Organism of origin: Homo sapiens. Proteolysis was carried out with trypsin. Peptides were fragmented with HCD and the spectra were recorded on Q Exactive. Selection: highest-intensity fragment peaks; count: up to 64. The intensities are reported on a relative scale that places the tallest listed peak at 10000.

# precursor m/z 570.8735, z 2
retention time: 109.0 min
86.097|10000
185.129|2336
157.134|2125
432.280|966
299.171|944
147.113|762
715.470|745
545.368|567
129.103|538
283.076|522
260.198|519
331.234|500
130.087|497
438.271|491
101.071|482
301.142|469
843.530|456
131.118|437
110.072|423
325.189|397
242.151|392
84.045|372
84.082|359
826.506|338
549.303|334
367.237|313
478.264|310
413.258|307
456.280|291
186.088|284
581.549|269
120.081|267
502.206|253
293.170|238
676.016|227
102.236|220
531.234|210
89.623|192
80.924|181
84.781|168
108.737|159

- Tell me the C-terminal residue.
  It is lysine (K).

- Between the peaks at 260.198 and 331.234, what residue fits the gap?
  A difference of 71.036 is observed; it matches alanine (A), residue mass 71.037.

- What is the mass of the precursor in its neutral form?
  The expression (m/z − 1.00728) × 2 evaluates to 1139.732 Da.

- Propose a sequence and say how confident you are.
  IAIQGIITAIK
ID confidence: 99%

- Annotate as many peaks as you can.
  * 84.045 = immonium Q-NH3
* 84.082 = immonium K-NH3
* 86.097 = immonium L/I
* 101.071 = immonium Q
* 129.103 = y1-H2O
* 130.087 = y1-NH3
* 147.113 = y1
* 157.134 = a2
* 185.129 = b2
* 186.088 = int QG
* 242.151 = int IQ
* 260.198 = y2
* 299.171 = int IQG
* 331.234 = y3
* 413.258 = y8-H2O^2+
* 432.280 = y4
* 545.368 = y5
* 715.470 = y7
* 826.506 = y8-NH3
* 843.530 = y8

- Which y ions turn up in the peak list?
  y1, y2, y3, y4, y5, y7 and y8.